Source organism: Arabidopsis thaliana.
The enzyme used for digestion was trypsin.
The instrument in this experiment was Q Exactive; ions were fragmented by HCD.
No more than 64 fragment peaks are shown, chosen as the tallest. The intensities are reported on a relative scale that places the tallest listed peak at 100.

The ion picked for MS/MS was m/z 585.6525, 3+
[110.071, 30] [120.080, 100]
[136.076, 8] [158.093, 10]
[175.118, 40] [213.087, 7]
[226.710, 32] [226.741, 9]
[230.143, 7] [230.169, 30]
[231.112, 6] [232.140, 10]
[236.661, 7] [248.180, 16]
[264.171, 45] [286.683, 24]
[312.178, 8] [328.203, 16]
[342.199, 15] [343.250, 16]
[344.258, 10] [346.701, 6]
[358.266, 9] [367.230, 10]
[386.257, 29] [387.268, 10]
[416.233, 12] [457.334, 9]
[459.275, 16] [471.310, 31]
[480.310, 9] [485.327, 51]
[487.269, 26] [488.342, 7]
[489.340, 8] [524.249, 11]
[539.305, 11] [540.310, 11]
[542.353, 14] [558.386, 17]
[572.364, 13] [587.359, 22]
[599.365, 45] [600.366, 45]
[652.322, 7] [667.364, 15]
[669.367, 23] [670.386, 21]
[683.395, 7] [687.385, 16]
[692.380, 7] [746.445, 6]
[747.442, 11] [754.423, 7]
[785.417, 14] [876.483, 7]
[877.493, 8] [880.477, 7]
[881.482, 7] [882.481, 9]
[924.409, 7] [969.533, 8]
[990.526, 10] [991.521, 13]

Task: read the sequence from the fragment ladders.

With m/z 585.6525 and charge 3+, the precursor has a neutral mass of 1753.936 Da.

y ions: C-terminus first, starting mass water plus a proton (19.018):
y1 175.118: +156.100 = R
y2 312.178: +137.060 = H
y4 539.305: +227.127 = maybe A + R, or L/I + N, or Q + V; order not shown
y5 667.364: +128.059 = Q
y7 880.477: +213.113 = maybe G + R, or N + V; order not shown
Gap between the last y ion and the whole peptide (MH+): 874.47 = an unassigned stretch

b ladder (N-terminus first), start = proton (1.007):
b1 343.250: +342.243 = L/I with the terminal +229.16
b2 471.310: +128.060 = Q
b3 599.365: +128.055 = Q
b4 746.445: +147.080 = F

b 746.445 plus y 880.477 differs from the neutral mass plus two protons by 129.03 = E

Putting the steps together: [TMT6plex]-LQQFE[gap 213.113]Q[gap 227.127]HR. This is not a full sequence. Each L may be isoleucine.

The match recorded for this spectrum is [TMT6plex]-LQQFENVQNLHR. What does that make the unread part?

- NV: calculated 213.111, observed 213.113
- NL: calculated 227.127, observed 227.127
The peptide's calculated mass is 1753.943 Da.

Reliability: confident, 99%
Matched peaks:
H immonium	110.07
F immonium	120.08
y1-NH3	158.09
y1	175.12
intact tag	230.17
y2	312.18
b1	343.25
b2	471.31
y4	539.31
b3	599.37
y5	667.36
b4	746.45
y7	880.48
y7 isotope	881.48
y8-H2O	991.52
Likely also present: [TMT6plex]-DAALSFNGTQYEGR (3+), giving y2 232.14, b2 416.23, b3 487.27, y4 524.25, b5 687.39, y8 924.41